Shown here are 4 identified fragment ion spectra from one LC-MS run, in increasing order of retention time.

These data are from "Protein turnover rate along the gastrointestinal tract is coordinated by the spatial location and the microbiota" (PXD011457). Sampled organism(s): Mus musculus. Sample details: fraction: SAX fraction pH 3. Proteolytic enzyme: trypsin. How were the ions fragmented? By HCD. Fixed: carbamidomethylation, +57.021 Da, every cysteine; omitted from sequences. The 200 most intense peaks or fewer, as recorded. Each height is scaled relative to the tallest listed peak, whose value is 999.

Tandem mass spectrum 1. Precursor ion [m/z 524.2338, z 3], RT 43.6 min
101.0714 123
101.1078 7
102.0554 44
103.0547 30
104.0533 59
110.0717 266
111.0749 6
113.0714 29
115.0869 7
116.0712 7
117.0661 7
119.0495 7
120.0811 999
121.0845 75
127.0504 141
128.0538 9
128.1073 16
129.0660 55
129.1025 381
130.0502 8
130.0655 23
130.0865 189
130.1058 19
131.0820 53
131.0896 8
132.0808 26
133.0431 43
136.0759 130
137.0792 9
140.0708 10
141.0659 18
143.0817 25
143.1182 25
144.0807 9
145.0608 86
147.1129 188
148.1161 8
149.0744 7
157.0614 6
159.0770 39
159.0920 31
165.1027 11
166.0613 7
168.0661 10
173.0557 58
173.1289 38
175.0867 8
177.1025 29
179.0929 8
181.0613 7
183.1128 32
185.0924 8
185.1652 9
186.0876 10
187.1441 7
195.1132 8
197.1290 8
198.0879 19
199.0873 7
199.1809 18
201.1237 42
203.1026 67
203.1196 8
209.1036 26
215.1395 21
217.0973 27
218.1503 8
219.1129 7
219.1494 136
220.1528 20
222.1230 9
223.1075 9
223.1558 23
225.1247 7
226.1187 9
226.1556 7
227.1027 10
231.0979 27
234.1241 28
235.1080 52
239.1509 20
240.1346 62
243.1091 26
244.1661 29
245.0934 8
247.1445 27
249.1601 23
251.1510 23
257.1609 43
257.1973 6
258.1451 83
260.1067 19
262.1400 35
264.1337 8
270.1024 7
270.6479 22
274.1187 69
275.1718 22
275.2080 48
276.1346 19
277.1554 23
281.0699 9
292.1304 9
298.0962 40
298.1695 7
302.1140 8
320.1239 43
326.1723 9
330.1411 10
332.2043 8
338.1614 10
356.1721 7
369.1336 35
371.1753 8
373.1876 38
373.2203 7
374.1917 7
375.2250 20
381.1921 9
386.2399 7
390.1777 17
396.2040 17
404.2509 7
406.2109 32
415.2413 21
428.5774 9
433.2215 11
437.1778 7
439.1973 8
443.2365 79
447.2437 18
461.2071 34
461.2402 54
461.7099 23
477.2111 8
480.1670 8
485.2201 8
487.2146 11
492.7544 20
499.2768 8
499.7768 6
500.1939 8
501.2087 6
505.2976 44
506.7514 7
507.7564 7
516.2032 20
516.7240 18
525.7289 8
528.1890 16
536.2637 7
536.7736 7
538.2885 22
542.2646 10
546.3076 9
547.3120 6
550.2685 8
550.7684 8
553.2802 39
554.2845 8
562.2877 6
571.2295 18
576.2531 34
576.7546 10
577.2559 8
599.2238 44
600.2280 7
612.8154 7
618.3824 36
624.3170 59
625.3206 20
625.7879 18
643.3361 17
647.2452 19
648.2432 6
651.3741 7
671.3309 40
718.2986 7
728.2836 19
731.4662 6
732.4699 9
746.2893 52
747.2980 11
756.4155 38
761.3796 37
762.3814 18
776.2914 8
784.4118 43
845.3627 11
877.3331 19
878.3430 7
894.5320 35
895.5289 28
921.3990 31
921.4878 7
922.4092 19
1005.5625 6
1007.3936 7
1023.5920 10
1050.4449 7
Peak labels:
* 147.1129 = y1 +K
* 275.1718 = y2 +Q
* 406.2109 = y3 +M
* 553.2802 = y4 +F
* 624.3170 = y5 +A
* 761.3796 = y6 +H
* 381.1921 = y6(2+)
* 921.3990 = y7 +C
* 461.2071 = y7(2+)
* 1050.4449 = y8 +E
* 576.2531 = y9(2+) +T
* 625.7879 = y10(2+) +V
* 173.0557 = b2 +GD
* 320.1239 = b3 +F
* 129.1025 = y1-H2O
* 130.0865 = y1-NH3
* 257.1609 = y2-H2O
* 258.1451 = y2-NH3
* 516.7240 = y8-H2O(2+)
* 302.1140 = b3-H2O
* 145.0608 = a2
* 292.1304 = a3
* 173.1289 = int. VT-CO
* 183.1128 = int. VT-H2O
* 201.1237 = int. VT
* 203.1026 = int. TE-CO
* 209.1036 = int. HA
* 219.1129 = int. AF
* 219.1494 = int. FV-CO
* 231.0979 = int. TE
* 247.1445 = int. FV
* 260.1067 = int. MQ
* 270.1024 = int. CH-CO
* 298.0962 = int. CH
* 356.1721 = int. HAF
* 369.1336 = int. CHA
* 487.2146 = int. HAFM
* 516.2032 = int. CHAF
* 528.1890 = int. TECH
* 101.0714 = imm Q
* 101.1078 = imm K
* 102.0554 = imm E
* 104.0533 = imm M
* 110.0717 = imm H
* 120.0811 = imm F
* 133.0431 = imm C(cam)
* 111.0749 = imm H 13C
* 121.0845 = imm F 13C
* 131.0896 = y1-NH3 13C
* 148.1161 = y1 13C
* 220.1528 = int. FV-CO 13C
* 461.7099 = y7(2+) 13C
* 554.2845 = y4 13C
* 576.7546 = y9(2+) 13C
* 577.2559 = y9(2+) 13C2
* 625.3206 = y5 13C
* 762.3814 = y6 13C
* 922.4092 = y7 13C
Candidate sequences:
* GDFVTECHAFMQK with an M+1 precursor (near certain, 99%)
Calculated mass: 1568.6752 Da | Share of listed intensity explained: 58% | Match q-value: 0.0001 | Protein: Growth hormone-regulated TBC protein 1 (Grtp1, Q9D3N8) | Protein positions: 319-331

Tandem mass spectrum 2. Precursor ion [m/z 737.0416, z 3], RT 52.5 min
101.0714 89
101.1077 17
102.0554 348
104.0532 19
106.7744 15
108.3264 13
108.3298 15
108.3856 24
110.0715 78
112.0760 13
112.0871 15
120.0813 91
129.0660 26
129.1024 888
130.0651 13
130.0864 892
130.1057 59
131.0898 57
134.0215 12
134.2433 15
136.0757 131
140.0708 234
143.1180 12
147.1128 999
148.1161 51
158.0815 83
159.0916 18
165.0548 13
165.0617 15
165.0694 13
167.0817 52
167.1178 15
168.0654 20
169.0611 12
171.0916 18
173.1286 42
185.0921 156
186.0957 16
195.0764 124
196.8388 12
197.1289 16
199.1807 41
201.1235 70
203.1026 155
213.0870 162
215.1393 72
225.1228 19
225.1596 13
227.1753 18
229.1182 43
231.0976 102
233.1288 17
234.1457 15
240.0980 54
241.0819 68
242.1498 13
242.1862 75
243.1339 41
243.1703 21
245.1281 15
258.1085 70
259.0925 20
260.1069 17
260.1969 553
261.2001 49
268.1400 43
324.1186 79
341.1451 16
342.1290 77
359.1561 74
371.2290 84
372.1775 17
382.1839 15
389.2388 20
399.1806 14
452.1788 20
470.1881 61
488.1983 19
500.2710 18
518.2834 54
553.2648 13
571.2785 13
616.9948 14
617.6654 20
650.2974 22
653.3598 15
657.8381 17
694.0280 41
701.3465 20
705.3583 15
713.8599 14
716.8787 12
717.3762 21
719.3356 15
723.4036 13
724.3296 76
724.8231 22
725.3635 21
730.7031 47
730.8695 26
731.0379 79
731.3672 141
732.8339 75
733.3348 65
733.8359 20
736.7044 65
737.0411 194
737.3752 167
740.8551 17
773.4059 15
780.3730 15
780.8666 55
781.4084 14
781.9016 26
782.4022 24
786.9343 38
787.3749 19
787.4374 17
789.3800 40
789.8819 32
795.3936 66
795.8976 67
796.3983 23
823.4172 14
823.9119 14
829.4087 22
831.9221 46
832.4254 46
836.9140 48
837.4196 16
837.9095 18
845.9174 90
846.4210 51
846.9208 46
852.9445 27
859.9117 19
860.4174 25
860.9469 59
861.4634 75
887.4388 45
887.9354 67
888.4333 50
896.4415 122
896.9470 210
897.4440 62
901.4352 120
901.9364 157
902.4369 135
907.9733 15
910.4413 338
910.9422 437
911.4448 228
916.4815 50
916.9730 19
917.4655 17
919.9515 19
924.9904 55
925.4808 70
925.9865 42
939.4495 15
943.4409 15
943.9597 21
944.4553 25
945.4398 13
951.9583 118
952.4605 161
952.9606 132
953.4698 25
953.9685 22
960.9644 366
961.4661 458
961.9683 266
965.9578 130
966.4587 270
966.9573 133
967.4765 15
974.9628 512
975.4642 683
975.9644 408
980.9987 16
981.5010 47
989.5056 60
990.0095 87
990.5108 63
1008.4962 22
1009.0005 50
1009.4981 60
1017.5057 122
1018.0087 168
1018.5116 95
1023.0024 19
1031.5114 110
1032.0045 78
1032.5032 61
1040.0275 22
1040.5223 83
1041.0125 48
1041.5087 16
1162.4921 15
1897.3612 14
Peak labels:
* 147.1128 = y1 +K
* 260.1969 = y2 +L
* 389.2388 = y3 +E
* 518.2834 = y4 +E
* 653.3598 = y10(2+)
* 924.9904 = y14(2+)
* 616.9948 = y14(3+)
* 989.5056 = y15(2+) +E
* 1040.0275 = y16(2+) +T
* 231.0976 = b2 +ET
* 488.1983 = b4 +EQ
* 732.8339 = b11(2+)
* 789.3800 = b12(2+) +L
* 845.9174 = b13(2+) +I
* 910.4413 = b14(2+) +E
* 974.9628 = b15(2+) +E
* 1031.5114 = b16(2+) +L
* 129.1024 = y1-H2O
* 130.0864 = y1-NH3
* 242.1862 = y2-H2O
* 243.1703 = y2-NH3
* 371.2290 = y3-H2O
* 500.2710 = y4-H2O
* 786.9343 = y12-NH3(2+)
* 916.4815 = y14-NH3(2+)
* 980.9987 = y15-NH3(2+)
* 213.0870 = b2-H2O
* 342.1290 = b3-H2O
* 470.1881 = b4-H2O
* 1162.4921 = b9-H2O
* 724.3296 = b11-NH3(2+)
* 780.3730 = b12-H2O(2+)
* 780.8666 = b12-NH3(2+)
* 836.9140 = b13-H2O(2+)
* 901.4352 = b14-H2O(2+)
* 901.9364 = b14-NH3(2+)
* 965.9578 = b15-H2O(2+)
* 966.4587 = b15-NH3(2+)
* 1023.0024 = b16-NH3(2+)
* 102.0554 = a1
* 203.1026 = a2
* 730.7031 = p-H2O(3+)
* 731.0379 = p-NH3(3+)
* 736.7044 = p(3+)
* 199.1807 = int. LI-CO
* 215.1393 = int. IE-CO
* 225.1228 = int. IE-H2O
* 227.1753 = int. LI
* 240.0980 = int. EQ-H2O
* 241.0819 = int. EE-H2O
* 243.1339 = int. IE
* 258.1085 = int. EQ
* 259.0925 = int. EE
* 260.1069 = int. QM
* 341.1451 = int. TEQ-H2O
* 359.1561 = int. TEQ
* 372.1775 = int. IEE
* 101.0714 = imm Q
* 101.1077 = imm K
* 104.0532 = imm M
* 112.0871 = imm R-NH3
* 136.0757 = imm Y
* 130.1057 = y1-H2O 13C
* 131.0898 = y1-NH3 13C
* 148.1161 = y1 13C
* 261.2001 = y2 13C
* 731.3672 = p-NH3(3+) 13C
* 733.3348 = b11(2+) 13C
* 733.8359 = b11(2+) 13C2
* 737.0411 = p(3+) 13C
* 737.3752 = p(3+) 13C2
* 787.4374 = y12-NH3(2+) 13C
* 789.8819 = b12(2+) 13C
* 837.4196 = b13-H2O(2+) 13C
* 846.4210 = b13(2+) 13C
* 846.9208 = b13(2+) 13C2
* 902.4369 = b14-NH3(2+) 13C
* 910.9422 = b14(2+) 13C
* 911.4448 = b14(2+) 13C2
* 966.9573 = b15-NH3(2+) 13C
* 975.4642 = b15(2+) 13C
* 975.9644 = b15(2+) 13C2
* 981.5010 = y15-NH3(2+) 13C
* 990.0095 = y15(2+) 13C
* 990.5108 = y15(2+) 13C2
* 1032.0045 = b16(2+) 13C
* 1032.5032 = b16(2+) 13C2
* 1040.5223 = y16(2+) 13C
Candidate sequences:
* ETEQMQRYNQRLIEELK with an M+1 precursor (near certain, 99%)
Calculated mass: 2207.1005 Da | Share of listed intensity explained: 67% | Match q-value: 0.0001 | Protein: STE20-like serine/threonine-protein kinase (Slk, O54988) | Protein positions: 1043-1059

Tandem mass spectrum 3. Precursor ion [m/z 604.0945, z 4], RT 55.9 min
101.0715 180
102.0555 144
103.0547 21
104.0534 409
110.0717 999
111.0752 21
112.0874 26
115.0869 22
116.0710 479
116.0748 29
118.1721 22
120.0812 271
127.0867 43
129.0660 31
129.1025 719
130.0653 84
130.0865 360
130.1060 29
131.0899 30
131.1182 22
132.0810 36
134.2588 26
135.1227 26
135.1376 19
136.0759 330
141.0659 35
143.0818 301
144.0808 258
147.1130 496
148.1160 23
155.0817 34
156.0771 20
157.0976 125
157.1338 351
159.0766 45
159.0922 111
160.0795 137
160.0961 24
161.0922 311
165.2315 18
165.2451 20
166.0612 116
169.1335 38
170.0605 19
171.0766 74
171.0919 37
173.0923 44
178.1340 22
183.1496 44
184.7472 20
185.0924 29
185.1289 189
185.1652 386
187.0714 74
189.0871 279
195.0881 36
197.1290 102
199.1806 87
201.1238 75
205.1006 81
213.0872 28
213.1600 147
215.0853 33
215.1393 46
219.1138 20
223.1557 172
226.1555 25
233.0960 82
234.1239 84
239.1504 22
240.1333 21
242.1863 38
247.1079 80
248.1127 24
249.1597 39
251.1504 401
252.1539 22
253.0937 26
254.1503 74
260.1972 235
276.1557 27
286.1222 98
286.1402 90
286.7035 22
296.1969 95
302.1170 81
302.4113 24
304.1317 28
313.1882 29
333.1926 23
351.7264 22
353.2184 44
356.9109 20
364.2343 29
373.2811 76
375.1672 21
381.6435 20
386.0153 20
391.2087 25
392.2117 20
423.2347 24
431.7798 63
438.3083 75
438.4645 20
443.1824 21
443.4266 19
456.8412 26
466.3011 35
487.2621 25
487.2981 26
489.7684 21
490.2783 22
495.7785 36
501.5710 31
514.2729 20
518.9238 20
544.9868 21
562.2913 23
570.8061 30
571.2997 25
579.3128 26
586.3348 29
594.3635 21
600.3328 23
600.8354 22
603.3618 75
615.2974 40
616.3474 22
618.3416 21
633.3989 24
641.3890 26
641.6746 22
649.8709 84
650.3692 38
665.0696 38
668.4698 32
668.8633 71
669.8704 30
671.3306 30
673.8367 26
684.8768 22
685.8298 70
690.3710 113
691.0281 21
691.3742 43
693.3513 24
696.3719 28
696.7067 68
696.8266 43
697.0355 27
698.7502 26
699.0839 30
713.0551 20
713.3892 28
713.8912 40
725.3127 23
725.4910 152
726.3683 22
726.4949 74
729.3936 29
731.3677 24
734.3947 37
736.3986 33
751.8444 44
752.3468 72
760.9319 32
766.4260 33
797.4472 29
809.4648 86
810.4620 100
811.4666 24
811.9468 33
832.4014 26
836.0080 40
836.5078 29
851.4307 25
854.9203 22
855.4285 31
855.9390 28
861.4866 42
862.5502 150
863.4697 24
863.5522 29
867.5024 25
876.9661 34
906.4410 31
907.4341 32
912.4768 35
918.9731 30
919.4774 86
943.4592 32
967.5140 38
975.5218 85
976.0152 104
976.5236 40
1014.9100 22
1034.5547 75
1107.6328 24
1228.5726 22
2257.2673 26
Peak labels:
* 147.1130 = y1 +K
* 260.1972 = y2 +L
* 373.2811 = y3 +L
* 668.4698 = y6 +PVV
* 725.4910 = y7 +G
* 862.5502 = y8 +H
* 431.7798 = y8(2+)
* 836.0080 = y16(2+)
* 189.0871 = b2 +ST
* 129.1025 = y1-H2O
* 130.0865 = y1-NH3
* 242.1863 = y2-H2O
* 487.2981 = y9-NH3(2+)
* 171.0766 = b2-H2O
* 302.1170 = b3-H2O
* 912.4768 = b18-H2O(2+)
* 161.0922 = a2
* 254.1503 = int. GPV
* 286.1222 = int. MTA-H2O
* 296.1969 = int. PVV
* 304.1317 = int. MTA
* 313.1882 = int. ALQ
* 353.2184 = int. GPVV
* 391.2087 = int. HGPV
* 423.2347 = int. TALH
* 101.0715 = imm Q
* 104.0534 = imm M
* 110.0717 = imm H
* 112.0874 = imm R-NH3
* 111.0752 = imm H 13C
* 130.1060 = y1-H2O 13C
* 131.0899 = y1-NH3 13C
* 148.1160 = y1 13C
* 726.4949 = y7 13C
* 836.5078 = y16(2+) 13C
* 863.5522 = y8 13C
Candidate sequences:
* STMTALHPRSGVALQHGPVVLLK with an M+1 precursor (very likely, 90%)
Calculated mass: 2411.3471 Da | Share of listed intensity explained: 37% | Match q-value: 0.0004 | Protein: Epididymis-specific alpha-mannosidase (Man2b2, O54782) | Protein positions: 839-861

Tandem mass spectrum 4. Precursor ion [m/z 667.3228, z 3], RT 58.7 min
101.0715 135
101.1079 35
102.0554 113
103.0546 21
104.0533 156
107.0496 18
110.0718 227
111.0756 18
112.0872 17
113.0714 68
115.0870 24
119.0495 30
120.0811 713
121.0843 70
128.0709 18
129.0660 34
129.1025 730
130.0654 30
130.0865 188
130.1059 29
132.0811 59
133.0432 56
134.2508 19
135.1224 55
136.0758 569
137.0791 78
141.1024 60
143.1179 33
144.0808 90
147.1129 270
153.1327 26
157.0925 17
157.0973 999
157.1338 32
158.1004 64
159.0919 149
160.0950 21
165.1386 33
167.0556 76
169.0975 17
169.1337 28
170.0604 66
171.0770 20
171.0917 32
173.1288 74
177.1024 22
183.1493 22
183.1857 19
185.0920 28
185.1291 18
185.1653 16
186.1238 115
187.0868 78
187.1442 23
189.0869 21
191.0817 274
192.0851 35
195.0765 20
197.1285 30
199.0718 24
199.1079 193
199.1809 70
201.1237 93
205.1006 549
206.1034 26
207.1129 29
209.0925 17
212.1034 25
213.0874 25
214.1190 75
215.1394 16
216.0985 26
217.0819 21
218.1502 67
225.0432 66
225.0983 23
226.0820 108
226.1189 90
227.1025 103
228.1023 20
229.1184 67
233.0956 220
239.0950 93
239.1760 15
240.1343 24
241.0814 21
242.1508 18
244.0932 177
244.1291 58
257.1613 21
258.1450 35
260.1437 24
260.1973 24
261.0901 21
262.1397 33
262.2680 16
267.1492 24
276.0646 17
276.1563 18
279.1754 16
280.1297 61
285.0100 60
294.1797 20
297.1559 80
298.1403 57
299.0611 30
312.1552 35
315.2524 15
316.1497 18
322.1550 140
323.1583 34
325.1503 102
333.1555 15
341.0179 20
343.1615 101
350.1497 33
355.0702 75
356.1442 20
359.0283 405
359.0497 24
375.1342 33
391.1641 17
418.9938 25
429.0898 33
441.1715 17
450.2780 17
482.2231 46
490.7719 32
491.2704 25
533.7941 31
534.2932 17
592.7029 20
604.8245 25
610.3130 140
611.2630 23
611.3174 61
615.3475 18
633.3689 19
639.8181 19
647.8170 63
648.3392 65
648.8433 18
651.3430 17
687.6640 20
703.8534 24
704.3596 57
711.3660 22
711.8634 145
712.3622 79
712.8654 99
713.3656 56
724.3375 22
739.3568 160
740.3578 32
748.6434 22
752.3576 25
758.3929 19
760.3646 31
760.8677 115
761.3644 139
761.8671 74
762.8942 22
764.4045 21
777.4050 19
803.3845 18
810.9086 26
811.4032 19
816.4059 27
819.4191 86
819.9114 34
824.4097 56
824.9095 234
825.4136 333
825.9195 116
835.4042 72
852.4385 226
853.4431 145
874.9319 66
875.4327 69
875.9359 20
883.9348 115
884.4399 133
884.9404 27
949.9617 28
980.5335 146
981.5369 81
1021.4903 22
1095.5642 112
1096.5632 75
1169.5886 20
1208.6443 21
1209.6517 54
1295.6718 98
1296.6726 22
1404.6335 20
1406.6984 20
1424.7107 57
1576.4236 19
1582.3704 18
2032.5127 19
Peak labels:
* 147.1129 = y1 +K
* 294.1797 = y2 +F
* 450.2780 = y3 +R
* 610.3130 = y4 +C
* 739.3568 = y5 +E
* 852.4385 = y6 +L
* 980.5335 = y7 +K
* 490.7719 = y7(2+)
* 1095.5642 = y8 +D
* 1208.6443 = y9 +L
* 604.8245 = y9(2+)
* 1295.6718 = y10 +S
* 648.3392 = y10(2+)
* 1424.7107 = y11 +E
* 819.4191 = y13(2+) +NV
* 883.9348 = y14(2+) +E
* 233.0956 = b2 +TM
* 129.1025 = y1-H2O
* 130.0865 = y1-NH3
* 835.4042 = y6-NH3
* 639.8181 = y10-NH3(2+)
* 1406.6984 = y11-H2O
* 703.8534 = y11-H2O(2+)
* 704.3596 = y11-NH3(2+)
* 810.9086 = y13-NH3(2+)
* 874.9319 = y14-H2O(2+)
* 205.1006 = a2
* 298.1403 = int. VES-H2O
* 316.1497 = int. VES
* 325.1503 = int. ENV-H2O
* 343.1615 = int. ENV
* 375.1342 = int. MEN
* 101.1079 = imm K
* 102.0554 = imm E
* 104.0533 = imm M
* 112.0872 = imm R-NH3
* 120.0811 = imm F
* 133.0432 = imm C(cam)
* 121.0843 = imm F 13C
* 130.1059 = y1-H2O 13C
* 206.1034 = a2 13C
* 491.2704 = y7(2+) 13C
* 611.3174 = y4 13C
* 648.8433 = y10(2+) 13C
* 740.3578 = y5 13C
* 811.4032 = y13-NH3(2+) 13C
* 853.4431 = y6 13C
* 875.4327 = y14-H2O(2+) 13C
* 875.9359 = y14-H2O(2+) 13C2
* 884.4399 = y14(2+) 13C
* 884.9404 = y14(2+) 13C2
* 981.5369 = y7 13C
* 1096.5632 = y8 13C
* 1209.6517 = y9 13C
* 1296.6726 = y10 13C
Candidate sequences:
* TMENVESLDKLECRFK with an M+1 precursor (very likely, 90%)
Calculated mass: 1997.9550 Da | Share of listed intensity explained: 39% | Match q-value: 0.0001 | Protein: Paired amphipathic helix protein Sin3a (Sin3a, Q60520) | Protein positions: 1156-1171